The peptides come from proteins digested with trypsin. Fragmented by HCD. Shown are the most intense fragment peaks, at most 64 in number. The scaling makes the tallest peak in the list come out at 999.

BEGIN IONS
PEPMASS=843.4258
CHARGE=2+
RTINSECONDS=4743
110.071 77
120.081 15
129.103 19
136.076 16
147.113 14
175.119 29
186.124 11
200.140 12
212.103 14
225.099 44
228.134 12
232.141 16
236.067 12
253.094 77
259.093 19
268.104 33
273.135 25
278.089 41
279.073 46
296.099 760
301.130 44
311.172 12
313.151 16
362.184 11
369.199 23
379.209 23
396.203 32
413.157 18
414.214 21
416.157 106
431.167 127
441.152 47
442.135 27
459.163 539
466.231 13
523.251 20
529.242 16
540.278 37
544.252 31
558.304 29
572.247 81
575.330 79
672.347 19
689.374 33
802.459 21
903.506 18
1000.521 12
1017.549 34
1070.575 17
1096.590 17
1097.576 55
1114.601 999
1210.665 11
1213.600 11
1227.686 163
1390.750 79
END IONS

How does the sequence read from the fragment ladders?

Precursor record: m/z 843.4258 | charge 2+ | neutral mass 1684.837 Da.

The y ions, taken from the C-terminus, build up from water plus a proton (19.018):
y1 175.119: +156.101 = R
y2 232.141: +57.022 = G
y3 379.209: +147.068 = F
y5 575.330: +196.121 = possibly P + V
y6 689.374: +114.044 = N
y7 802.459: +113.085 = L/I
y8 903.506: +101.047 = T
y9 1017.549: +114.043 = N
y10 1114.601: +97.052 = P
y11 1227.686: +113.085 = L/I
y12 1390.750: +163.064 = Y
Step from the last y ion to MH+: 295.09 = a gap of unknown composition

We read the b series from the N-terminus, starting from a proton (1.007):
b ion 296.099: +295.092 = a gap of unknown composition
b ion 459.163: +163.064 = Y
b ion 572.247: +113.084 = L/I

Result: (295.092 Da)YLPNTLN(196.121 Da)FGR, incomplete where a mass is shown. Each L may be isoleucine.

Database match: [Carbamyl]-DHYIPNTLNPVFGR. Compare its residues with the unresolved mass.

295.092: [Carbamyl]-DH, 295.092 by calculation
196.121: PV, 196.121 by calculation
Its calculated mass is 1684.832 Da, and the precursor gives 1684.837.

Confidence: secure, 99%
Fragment ions:
mz,ion
175.12,y1
232.14,y2
379.21,y3
575.33,y5
689.37,y6
802.46,y7
903.51,y8
1017.55,y9
1114.60,y10
1227.69,y11
1390.75,y12
296.10,b2
459.16,b3
572.25,b4
362.18,y3-NH3
558.30,y5-NH3
672.35,y6-NH3
1000.52,y9-NH3
1096.59,y10-H2O
1097.58,y10-NH3
1210.67,y11-NH3
278.09,b2-H2O
441.15,b3-H2O
268.10,a2
431.17,a3
544.25,a4
200.14,LN-CO internal
212.10,PN internal
228.13,LN internal
273.14,HY-CO internal
301.13,HY internal
311.17,NPV internal
313.15,PNT internal
414.21,HYI internal
540.28,PNTLN internal
110.07,imm H
120.08,imm F
136.08,imm Y